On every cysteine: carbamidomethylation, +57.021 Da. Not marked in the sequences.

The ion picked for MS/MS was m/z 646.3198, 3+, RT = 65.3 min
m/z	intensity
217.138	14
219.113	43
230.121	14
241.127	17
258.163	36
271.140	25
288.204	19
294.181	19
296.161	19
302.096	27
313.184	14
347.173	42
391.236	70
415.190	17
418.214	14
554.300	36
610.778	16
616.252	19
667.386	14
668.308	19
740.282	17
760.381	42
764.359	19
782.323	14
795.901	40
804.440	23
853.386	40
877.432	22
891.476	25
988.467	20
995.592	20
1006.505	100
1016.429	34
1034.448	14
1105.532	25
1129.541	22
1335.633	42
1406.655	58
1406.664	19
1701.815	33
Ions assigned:
m/z 294.181: y2
m/z 391.236: y3
m/z 554.300: y4
m/z 667.386: y5
m/z 804.440: y6
m/z 891.476: y7
m/z 1006.505: y8
m/z 1335.633: y11
m/z 668.308: y11^2
m/z 1406.655: y12
m/z 760.381: y13^2
m/z 795.901: y14^2
m/z 219.113: b2
m/z 347.173: b3
m/z 418.214: b4
m/z 1701.815: y15-NH3
m/z 271.140: int AQA
Matches: {"FAQALADDVDSHIYPFK": 0.99}
Modified residues: none
Molecular formula: C90H129N21O27
Calculated monoisotopic mass: 1935.9367 Da
Precursor mass error: +0.5 ppm
Explained intensity: 58%
Bond coverage: 12 of 16
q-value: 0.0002

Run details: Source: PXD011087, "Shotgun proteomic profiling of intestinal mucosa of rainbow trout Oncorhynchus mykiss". The sample analysed here came from Oncorhynchus mykiss. Sample conditions: material: posterior intestinal mucosa; treatment: Yersinia ruckeri biotype 2 (A7959-11) bath exposure; time: 3 days post exposure; extract: FASP tryptic digest. Proteins were subjected to digestion with trypsin. MS/MS acquired on TripleTOF 5600.